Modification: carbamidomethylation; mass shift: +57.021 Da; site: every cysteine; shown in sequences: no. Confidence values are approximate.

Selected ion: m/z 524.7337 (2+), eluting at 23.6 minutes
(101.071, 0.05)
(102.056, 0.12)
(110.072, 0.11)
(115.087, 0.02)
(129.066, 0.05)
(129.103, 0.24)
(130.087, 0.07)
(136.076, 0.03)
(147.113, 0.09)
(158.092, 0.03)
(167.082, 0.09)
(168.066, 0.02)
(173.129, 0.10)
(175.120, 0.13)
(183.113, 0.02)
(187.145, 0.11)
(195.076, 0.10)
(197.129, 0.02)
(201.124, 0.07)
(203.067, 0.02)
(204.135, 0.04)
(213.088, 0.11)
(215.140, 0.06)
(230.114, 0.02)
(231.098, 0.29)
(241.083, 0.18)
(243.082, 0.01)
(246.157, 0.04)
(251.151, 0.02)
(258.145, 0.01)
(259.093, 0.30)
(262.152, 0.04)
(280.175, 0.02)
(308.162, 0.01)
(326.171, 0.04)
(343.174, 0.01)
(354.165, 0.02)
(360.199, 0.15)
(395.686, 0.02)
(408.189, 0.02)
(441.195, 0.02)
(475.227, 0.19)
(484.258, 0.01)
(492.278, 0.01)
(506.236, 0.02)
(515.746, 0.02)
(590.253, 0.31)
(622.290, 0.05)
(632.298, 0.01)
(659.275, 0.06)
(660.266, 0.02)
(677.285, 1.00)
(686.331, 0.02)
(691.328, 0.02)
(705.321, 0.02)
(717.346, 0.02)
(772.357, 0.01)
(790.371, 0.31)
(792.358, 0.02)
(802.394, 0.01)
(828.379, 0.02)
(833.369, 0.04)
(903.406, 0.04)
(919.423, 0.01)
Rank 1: EEISDDNAR
Certainty: high
Molecular formula: C40H65N13O20
Calculated monoisotopic mass: 1047.4469 Da
Mass error: +5.7 ppm
Cleavages seen: 7 of 8
Ion assignments: 175.120 y1 | 246.157 y2 | 360.199 y3 | 475.227 y4 | 590.253 y5 | 677.285 y6 | 790.371 y7 | 395.686 y7²⁺ | 259.093 b2 | 158.092 y1-NH3 | 343.174 y3-NH3 | 659.275 y6-H2O | 660.266 y6-NH3 | 772.357 y7-H2O | 241.083 b2-H2O | 354.165 b3-H2O | 441.195 b4-H2O | 102.056 a1 | 231.098 a2 | 173.129 internal IS-CO | 183.113 internal IS-H2O | 201.124 internal IS | 203.067 internal SD

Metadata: Source species: Homo sapiens. Sample conditions: material: cell line; strain: IGROV1. Digestion was done with trypsin. Fragmentation type: HCD.